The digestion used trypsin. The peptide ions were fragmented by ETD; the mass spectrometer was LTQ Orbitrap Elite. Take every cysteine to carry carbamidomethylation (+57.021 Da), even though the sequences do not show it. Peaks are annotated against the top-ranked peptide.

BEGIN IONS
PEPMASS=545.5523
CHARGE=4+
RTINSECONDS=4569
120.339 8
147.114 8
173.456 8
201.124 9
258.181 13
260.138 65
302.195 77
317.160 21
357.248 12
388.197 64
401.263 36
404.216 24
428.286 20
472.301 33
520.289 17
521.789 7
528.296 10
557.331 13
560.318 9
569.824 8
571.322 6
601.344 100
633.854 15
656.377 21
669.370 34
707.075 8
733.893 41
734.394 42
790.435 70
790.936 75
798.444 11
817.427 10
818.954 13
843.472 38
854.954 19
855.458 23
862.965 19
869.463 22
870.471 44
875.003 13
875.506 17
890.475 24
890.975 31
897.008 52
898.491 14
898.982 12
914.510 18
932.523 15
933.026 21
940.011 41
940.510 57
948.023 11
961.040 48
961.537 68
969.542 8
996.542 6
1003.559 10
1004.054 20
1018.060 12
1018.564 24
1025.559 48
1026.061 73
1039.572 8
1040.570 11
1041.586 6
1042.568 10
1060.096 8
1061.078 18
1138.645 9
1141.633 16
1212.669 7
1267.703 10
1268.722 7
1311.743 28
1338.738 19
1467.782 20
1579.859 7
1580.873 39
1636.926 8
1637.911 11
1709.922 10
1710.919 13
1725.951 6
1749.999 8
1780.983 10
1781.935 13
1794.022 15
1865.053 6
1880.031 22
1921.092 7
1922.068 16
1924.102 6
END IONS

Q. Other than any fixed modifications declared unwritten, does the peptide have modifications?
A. No, none to report.

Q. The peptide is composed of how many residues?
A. The peptide is 20 residues long.

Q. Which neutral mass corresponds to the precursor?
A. 2178.180 Da, obtained as 4 × (m/z − 1.00728).

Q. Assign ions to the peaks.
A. 147.11 = y1, 260.14 = z2, 302.20 = c2, 317.16 = z3, 388.20 = z4, 401.26 = c3, 404.22 = y4, 472.30 = c4, 520.29 = z10^2+, 521.79 = c9^2+, 560.32 = y5, 569.82 = z11^2+, 571.32 = c10^2+, 601.34 = c5, 633.85 = z12^2+, 656.38 = c12^2+, 669.37 = z13^2+, 733.89 = z14^2+, 734.39 = z14^2+ iso1, 790.44 = z15^2+, 790.94 = z15^2+ iso1, 818.95 = c15^2+, 843.47 = c7, 854.95 = z16^2+, 855.46 = z16^2+ iso1, 869.46 = z8, 870.47 = z8+H, 890.48 = z17^2+, 890.98 = z17^2+ iso1, 897.01 = c16^2+, 914.51 = c8, 932.52 = c17^2+, 933.03 = c17^2+ iso1, 940.01 = z18^2+, 940.51 = z18^2+ iso1, 961.04 = c18^2+, 961.54 = c18^2+ iso1, 969.54 = z9+H, 1018.06 = z19^2+, 1018.56 = z19^2+ iso1, 1025.56 = c19^2+, 1026.06 = c19^2+ iso1, 1039.57 = z10, 1040.57 = z10+H, 1042.57 = c9, 1138.65 = z11, 1141.63 = c10, 1212.67 = c11, 1267.70 = z12+H, 1311.74 = c12, 1338.74 = z13+H, 1467.78 = z14+H, 1579.86 = z15, 1580.87 = z15+H, 1709.92 = z16+H, 1710.92 = z16+H iso1, 1880.03 = z18+H

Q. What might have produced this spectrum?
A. QRVAELEAQVAVEPVRAGEK
Estimated probability: 99%

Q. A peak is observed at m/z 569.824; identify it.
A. The ion at m/z 569.824 is z11^2+, corresponding to the last 11 residues (VAVEPVRAGEK), charge 2+.

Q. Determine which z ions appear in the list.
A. z2, z3, z4, z8, z10, z11, z12, z13, z14, z15, z16, z17, z18 and z19.

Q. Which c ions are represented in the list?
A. c2, c3, c4, c5, c7, c8, c9, c10, c11, c12, c15, c16, c17, c18 and c19.